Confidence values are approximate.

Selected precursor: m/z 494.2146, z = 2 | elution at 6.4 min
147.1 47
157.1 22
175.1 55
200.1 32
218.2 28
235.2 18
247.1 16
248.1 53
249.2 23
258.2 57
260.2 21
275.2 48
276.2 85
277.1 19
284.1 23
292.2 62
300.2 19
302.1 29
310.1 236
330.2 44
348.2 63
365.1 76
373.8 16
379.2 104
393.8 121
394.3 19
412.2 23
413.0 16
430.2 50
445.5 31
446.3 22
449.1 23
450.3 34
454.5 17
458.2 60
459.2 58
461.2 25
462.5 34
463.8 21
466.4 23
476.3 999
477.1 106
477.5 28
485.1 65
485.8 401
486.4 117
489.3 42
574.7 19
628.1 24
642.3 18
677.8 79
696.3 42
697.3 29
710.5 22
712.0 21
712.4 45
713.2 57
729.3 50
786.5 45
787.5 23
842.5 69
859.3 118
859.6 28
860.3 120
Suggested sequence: KYMC[+57.0215]EEK
Certainty: 80%
Also possible: nothing close
Measured neutral mass: 986.415 Da
Identified fragments: y1 at 147.1, y2 at 276.2, y5 at 696.3, y6 at 859.3, b2 at 292.2, b5 at 712.4, y2-H2O at 258.2, b2-NH3 at 275.2

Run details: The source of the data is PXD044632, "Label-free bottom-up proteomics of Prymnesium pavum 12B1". The sample was sourced from Prymnesium parvum. Sample details: strain: 12B1; material: lyophilized cell pellet; extract: tryptic peptides (urea/SDS lysate). The proteins were cleaved with trypsin. Tandem mass spectra were obtained on Orbitrap Fusion by means of CID fragmentation. Low-resolution MS/MS; allow 0.5 m/z on fragment masses.